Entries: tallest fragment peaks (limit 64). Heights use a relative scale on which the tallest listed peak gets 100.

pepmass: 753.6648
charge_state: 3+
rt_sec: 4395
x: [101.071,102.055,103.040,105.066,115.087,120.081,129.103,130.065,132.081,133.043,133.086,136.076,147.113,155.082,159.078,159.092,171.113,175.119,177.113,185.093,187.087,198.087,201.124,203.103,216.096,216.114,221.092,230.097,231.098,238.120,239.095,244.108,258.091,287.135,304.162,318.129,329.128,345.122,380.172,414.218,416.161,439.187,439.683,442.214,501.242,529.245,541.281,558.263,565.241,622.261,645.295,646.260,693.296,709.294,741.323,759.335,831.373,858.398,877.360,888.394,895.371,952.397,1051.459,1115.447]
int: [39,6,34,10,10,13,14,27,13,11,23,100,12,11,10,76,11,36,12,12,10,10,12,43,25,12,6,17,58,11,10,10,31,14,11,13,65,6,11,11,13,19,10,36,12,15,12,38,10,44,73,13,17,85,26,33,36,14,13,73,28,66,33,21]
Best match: TESPC(+57.02)ALVASQYGWSGNM(+15.99)ER [firm]
Elemental formula: C94H143N27O34S2
Monoisotopic mass: 2257.9732 Da
Error: -0.3 ppm
Share of listed intensity explained: 80%
From protein: Endoplasmin (HSP90B1, P14625)
Position in protein: 641-660
Measured neutral mass: 2257.973 Da
Order not fixed by the main ion series: T1-E2, P4-L7, A9-Y12, N17-M18
Peak annotations: y1+ = 175.119 | y2+ = 304.162 | y4+ = 565.241 | y5+ = 622.261 | y6+ = 709.294 | y7+ = 895.371 | y8+ = 952.397 | b2+ = 231.098 | b3+ = 318.129 | b7+ = 759.335 | b8+ = 858.398 | y2-NH3+ = 287.135 | y4-CH4SO+ = 501.242 | y5-CH4SO+ = 558.263 | y6-CH4SO+ = 645.295 | y7-CH4SO+ = 831.373 | y7-H2O+ = 877.360 | y7-H2O++ = 439.187 | y8-CH4SO+ = 888.394 | y9-CH4SO+ = 1051.459 | b7-H2O+ = 741.323 | a2+ = 203.103 | internal-AS = 159.078 | internal-VA = 171.113 | internal-SP = 185.093 | internal-SQ-H2O = 198.087 | internal-SQ = 216.096 | internal-GW-CO = 216.114 | internal-YG = 221.092 | internal-PC(+57.02)-CO = 230.097 | internal-GW = 244.108 | internal-PC(+57.02) = 258.091 | internal-PC(+57.02)A = 329.128 | internal-SPC(+57.02) = 345.122 | internal-SPC(+57.02)A = 416.161 | internal-PC(+57.02)AL = 442.214 | internal-PC(+57.02)ALV = 541.281 | Q immonium = 101.071 | E immonium = 102.055 | C(cam) immonium = 133.043 | Y immonium = 136.076 | W immonium = 159.092

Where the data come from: Organism: Homo sapiens. Recorded for this sample: material: primary macrophages; treatment: influenza A virus infection (H3N2 Udorn); time: 6 h; extract: phosphopeptide enrichment (iron affinity); method: Q Exactive positive DDA top10 HCD, 110 min gradient. Acquired with HCD fragmentation.